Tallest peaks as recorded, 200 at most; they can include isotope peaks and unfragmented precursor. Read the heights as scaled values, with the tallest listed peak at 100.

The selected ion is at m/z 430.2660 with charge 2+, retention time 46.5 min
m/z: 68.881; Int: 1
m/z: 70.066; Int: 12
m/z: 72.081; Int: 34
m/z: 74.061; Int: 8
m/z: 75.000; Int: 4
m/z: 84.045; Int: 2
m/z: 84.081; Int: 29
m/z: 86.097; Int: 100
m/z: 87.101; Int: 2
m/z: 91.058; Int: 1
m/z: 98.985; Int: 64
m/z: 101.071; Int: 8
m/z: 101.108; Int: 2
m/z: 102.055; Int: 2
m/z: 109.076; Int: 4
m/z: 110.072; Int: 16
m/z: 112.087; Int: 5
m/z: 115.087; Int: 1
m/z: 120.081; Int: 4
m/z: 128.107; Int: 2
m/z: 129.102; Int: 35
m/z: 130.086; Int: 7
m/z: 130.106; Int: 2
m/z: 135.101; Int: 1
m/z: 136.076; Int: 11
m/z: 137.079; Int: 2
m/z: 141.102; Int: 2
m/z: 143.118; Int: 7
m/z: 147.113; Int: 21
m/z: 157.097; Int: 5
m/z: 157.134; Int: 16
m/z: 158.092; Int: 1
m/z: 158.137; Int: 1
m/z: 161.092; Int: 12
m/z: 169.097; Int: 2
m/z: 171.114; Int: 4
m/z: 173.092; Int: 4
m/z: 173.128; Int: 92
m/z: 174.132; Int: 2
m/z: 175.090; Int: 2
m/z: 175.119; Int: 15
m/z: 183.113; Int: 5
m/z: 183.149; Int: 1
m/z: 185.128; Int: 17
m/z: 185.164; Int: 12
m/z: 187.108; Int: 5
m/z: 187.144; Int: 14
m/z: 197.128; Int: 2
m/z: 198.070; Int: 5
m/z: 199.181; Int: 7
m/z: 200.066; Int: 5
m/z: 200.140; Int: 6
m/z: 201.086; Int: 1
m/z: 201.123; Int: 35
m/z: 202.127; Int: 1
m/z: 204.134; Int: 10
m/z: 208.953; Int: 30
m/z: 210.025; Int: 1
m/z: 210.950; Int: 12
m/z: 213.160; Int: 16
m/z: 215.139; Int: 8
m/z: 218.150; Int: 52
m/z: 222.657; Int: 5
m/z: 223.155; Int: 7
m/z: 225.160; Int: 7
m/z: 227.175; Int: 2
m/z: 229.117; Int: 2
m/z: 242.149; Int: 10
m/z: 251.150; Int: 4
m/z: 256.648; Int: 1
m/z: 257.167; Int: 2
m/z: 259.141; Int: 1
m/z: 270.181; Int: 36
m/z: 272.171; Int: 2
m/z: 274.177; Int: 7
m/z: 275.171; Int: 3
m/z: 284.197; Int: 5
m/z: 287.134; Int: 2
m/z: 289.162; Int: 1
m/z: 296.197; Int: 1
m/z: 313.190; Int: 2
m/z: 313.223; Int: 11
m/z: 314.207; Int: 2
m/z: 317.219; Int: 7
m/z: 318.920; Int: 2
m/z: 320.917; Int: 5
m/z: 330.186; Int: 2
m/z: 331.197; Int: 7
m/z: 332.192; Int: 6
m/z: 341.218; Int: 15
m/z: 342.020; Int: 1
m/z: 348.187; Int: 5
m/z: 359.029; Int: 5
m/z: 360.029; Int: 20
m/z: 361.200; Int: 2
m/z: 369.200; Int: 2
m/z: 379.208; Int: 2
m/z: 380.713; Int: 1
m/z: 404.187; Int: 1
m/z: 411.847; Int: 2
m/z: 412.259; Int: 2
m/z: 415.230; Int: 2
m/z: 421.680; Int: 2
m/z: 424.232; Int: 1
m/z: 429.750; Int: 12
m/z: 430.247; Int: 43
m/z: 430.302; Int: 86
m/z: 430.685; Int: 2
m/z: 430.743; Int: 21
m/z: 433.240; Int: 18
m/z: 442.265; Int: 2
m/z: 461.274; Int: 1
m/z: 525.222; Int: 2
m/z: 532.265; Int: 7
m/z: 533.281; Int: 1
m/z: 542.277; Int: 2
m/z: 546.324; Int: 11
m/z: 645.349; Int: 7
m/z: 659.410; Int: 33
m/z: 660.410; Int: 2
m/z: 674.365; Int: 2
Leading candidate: TVLITGGAK
Posterior probability: 99%
Calculated mass: 858.5175 Da
Protein: Probable short-chain dehydrogenase (PA2918, Q9HZS9)
Species: Pseudomonas aeruginosa
Measured neutral mass: 858.517 Da
Residues whose order the peaks leave open: T1-V2
Annotation: 72.081 is immonium V, 74.061 is a(1), 84.081 is immonium K-NH3, 86.097 is immonium L/I, 87.101 is immonium L/I M+1, 101.108 is immonium K, 129.102 is y(1)-H2O, 130.086 is y(1)-NH3, 130.106 is y(1)-H2O M+1, 147.113 is y(1), 173.128 is a(2), 174.132 is a(2) M+1, 183.113 is b(2)-H2O, 185.164 is internal VL-CO, 187.144 is internal IT-CO, 197.128 is internal IT-H2O, 199.181 is internal LI-CO, 200.140 is y(2)-H2O, 201.123 is b(2), 202.127 is b(2) M+1, 213.160 is internal VL, 215.139 is internal IT, 218.150 is y(2), 227.175 is internal LI, 275.171 is y(3), 287.134 is internal TGGA, 296.197 is b(3)-H2O, 314.207 is b(3), 332.192 is y(4), 415.230 is y(5)-H2O, 433.240 is y(5), 546.324 is y(6), 659.410 is y(7), 660.410 is y(7) M+1

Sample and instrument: Origin (species): Pseudomonas aeruginosa PAO1. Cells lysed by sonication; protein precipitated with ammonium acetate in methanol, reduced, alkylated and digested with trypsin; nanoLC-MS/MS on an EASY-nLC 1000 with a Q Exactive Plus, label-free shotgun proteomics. Digest: trypsin.